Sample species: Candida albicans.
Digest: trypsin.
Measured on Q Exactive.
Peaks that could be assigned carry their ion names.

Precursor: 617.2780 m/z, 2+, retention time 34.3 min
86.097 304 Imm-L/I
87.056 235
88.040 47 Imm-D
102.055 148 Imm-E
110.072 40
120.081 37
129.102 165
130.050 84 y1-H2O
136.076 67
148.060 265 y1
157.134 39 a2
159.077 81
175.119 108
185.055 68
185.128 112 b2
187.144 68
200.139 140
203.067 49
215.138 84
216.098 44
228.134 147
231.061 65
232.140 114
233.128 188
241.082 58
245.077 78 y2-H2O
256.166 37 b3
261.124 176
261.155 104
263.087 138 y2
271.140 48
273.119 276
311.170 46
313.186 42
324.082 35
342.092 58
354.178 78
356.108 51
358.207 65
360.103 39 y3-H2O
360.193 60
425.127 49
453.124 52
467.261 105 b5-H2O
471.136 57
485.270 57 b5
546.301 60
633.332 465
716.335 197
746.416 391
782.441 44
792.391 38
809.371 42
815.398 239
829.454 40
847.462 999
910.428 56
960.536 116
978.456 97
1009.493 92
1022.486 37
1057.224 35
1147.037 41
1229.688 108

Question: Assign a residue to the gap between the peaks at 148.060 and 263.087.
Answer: The step is 115.027; aspartate (D) has residue mass 115.027 and matches it.

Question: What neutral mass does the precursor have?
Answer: M = (m/z − 1.00728) × 2 = 1232.541 Da.

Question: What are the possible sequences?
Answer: {"IAAQTLEEDDE": "secure, 99%"}
Further peaks fit a co-eluting peptide: SANITISNSIGR/2 at m/z 616.83, with b2 at 159.077, y1 at 175.119, y2 at 232.140, b3 at 273.119, y5 at 546.301, y6 at 633.332, y7 at 746.416, y8 at 847.462